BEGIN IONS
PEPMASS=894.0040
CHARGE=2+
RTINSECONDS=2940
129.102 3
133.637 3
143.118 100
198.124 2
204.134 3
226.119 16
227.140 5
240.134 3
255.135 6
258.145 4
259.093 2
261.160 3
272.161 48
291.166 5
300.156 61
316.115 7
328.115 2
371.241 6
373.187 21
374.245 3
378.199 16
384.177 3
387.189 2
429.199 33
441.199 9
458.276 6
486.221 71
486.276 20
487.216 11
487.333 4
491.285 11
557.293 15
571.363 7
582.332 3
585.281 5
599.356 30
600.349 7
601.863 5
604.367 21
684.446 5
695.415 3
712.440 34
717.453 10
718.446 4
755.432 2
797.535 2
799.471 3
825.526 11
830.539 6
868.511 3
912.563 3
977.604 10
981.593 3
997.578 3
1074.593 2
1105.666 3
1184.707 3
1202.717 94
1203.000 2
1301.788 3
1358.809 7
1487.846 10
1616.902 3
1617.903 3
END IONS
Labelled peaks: 204.134 y2 +GK, 291.166 y3 +S, 378.199 y4 +S, 491.285 y5 +I, 604.367 y6 +L, 717.453 y7 +I, 830.539 y8 +L, 977.604 y9 +F, 1105.666 y10 +Q, 1202.717 y11 +P, 601.863 y11²⁺, 1301.788 y12 +V, 1358.809 y13 +G, 1487.846 y14 +E, 1616.902 y15 +E, 300.156 b2 +[Carbamidomethyl]-IE, 429.199 b3 +E, 486.221 b4 +G, 129.102 y1-H2O, 1184.707 y11-H2O, 143.118 a1, 272.161 a2, 198.124 int(PQ-CO), 226.119 int(PQ), 259.093 int(EE), 261.160 int(FL), 316.115 int(EEG), 373.187 int(PQF), 374.245 int(FLI), 486.276 int(PQFL), 599.356 int(PQFLI), 712.440 int(PQFLIL), 1617.903 y15 iso1
ID: [Carbamidomethyl]-IEEGVPQFLILISSGK
Match confidence: 90%
Chemical formula: C82H135N19O25; Calculated mass: 1785.9877 Da; Precursor mass error: +3.2 ppm; Cleavages seen: 14 of 15; Measured neutral mass: 1785.993 Da

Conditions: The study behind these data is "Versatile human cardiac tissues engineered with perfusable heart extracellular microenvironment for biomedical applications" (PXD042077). Organism(s): Sus scrofa domesticus. Conditions of this sample: material: decellularized heart extracellular matrix hydrogel. The digest was prepared with trypsin. Acquired on Q Exactive HF with HCD.